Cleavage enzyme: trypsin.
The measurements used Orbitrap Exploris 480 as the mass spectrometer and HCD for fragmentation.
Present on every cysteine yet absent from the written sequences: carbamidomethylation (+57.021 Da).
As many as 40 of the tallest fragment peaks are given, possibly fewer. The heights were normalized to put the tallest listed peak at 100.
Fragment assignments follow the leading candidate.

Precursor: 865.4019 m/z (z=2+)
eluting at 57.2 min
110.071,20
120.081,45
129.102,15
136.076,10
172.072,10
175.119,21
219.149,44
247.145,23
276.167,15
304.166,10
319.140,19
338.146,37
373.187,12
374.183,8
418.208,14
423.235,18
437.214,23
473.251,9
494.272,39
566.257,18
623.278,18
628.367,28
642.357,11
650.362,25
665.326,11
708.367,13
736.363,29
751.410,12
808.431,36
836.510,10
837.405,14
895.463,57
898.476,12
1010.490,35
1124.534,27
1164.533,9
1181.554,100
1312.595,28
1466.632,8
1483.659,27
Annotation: [(175.119, "y1 +R"), (276.167, "y2 +T"), (423.235, "y3 +F"), (494.272, "y4 +A"), (650.362, "y6 +GV"), (751.410, "y7 +T"), (808.431, "y8 +G"), (895.463, "y9 +S"), (1010.490, "y10 +D"), (1124.534, "y11 +N"), (1181.554, "y12 +G"), (1312.595, "y13 +M"), (1483.659, "y15 +GN"), (247.145, "b2 +VF"), (304.166, "b3 +G"), (418.208, "b4 +N"), (1164.533, "y12-17"), (1466.632, "y15-17"), (219.149, "a2"), (172.072, "int. GN"), (319.140, "int. FGN"), (120.081, "immonium F")]
Top hit: VFGNMGNDSGTGVAFTR
Estimated confidence: 99%
Competing matches: none
Molecular formula: C73H112N22O25S
Share of listed intensity explained: 68%
Bonds covered: 14 of 16
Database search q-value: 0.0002
From protein: Pyruvate, phosphate dikinase (GQ588_03370, A0A857DGC1)
Residues: 244-260
Neutral mass: 1728.789 Da
Order not fixed by the main ion series: V1-F2, G12-V13